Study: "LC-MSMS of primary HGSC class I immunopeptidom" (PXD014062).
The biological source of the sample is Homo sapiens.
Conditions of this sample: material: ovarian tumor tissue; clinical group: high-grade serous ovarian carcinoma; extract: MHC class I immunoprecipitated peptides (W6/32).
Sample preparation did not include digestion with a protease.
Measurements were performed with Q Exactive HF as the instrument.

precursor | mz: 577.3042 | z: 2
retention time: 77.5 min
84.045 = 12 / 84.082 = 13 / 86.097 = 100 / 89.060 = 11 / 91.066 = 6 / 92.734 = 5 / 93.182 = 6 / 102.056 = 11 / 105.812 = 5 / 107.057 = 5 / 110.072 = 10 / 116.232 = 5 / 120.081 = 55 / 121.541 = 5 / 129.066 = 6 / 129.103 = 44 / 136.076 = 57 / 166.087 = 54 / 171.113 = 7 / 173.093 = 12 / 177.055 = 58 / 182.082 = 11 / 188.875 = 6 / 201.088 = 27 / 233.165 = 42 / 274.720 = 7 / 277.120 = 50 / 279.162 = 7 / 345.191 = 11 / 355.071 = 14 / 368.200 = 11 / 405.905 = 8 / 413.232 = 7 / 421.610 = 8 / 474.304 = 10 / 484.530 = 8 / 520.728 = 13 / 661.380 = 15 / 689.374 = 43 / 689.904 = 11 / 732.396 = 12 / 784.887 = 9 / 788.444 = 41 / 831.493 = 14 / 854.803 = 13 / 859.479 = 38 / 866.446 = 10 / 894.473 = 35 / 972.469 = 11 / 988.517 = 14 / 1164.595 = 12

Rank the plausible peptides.
QRQYIVAEF - confident, 99%

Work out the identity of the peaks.
84.045,E-18 immonium
86.097,L/I immonium
102.056,E immonium
120.081,F immonium
136.076,Y immonium
166.087,y1
171.113,VA internal
173.093,AE-28 internal
201.088,AE internal
277.120,y2-18
345.191,b5(2+)
661.380,a5
689.374,b5
788.444,b6
859.479,b7
988.517,b8

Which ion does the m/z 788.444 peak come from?
You are looking at b6 at m/z 788.444, which corresponds to the first 6 residues (QRQYIV), charge 1+.

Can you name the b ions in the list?
b5, b6, b7 and b8.

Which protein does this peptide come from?
Tripartite motif-containing protein 26 (TRIM26, Q12899), residues 184 to 192.